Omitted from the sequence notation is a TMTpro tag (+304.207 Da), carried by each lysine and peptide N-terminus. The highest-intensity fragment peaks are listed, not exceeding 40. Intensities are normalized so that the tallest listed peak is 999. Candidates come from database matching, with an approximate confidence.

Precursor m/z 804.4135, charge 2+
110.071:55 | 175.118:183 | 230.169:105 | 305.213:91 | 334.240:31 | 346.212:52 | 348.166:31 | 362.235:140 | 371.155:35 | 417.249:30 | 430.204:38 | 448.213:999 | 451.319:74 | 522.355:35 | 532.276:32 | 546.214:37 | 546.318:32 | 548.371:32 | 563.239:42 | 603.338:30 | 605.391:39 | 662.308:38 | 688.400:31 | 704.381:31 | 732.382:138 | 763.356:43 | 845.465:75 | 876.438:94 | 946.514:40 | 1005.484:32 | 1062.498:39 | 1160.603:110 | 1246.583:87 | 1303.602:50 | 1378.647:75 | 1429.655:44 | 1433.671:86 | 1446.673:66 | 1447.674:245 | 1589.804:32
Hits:
- GPSGELTVDGSER | 99%
Monoisotopic mass: 1606.8123 Da | Mass error: +0.1 ppm | Bonds covered: 9 of 12 | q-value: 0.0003 | Protein's organism: Mus musculus | Observed mass: 1606.812 Da | Stretches of unproven order: P2-S3, G10-E12
Annotation:
y_1 175.118
y_4 448.213
y_5 563.239
y_6 662.308
y_7 763.356
y_8 876.438
y_9 1005.484
y_10 1062.498
y_12 1246.583
b_1 362.235
b_3 546.318
b_4 603.338
b_5 732.382
b_6 845.465
b_7 946.514
b_9 1160.603
y_4-H2O 430.204
y_5-NH3 546.214
a_1 334.240
internal PSGE 371.155
intact tag 305.213

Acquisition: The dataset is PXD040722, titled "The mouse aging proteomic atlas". The sample under study is from Mus musculus. Conditions of this sample: strain: C57BL/6J; genotype: wild type; mixed in run: ages 6, 15, 24 and 30 months. Protease used: trypsin. The measurements were made on Orbitrap Fusion Lumos.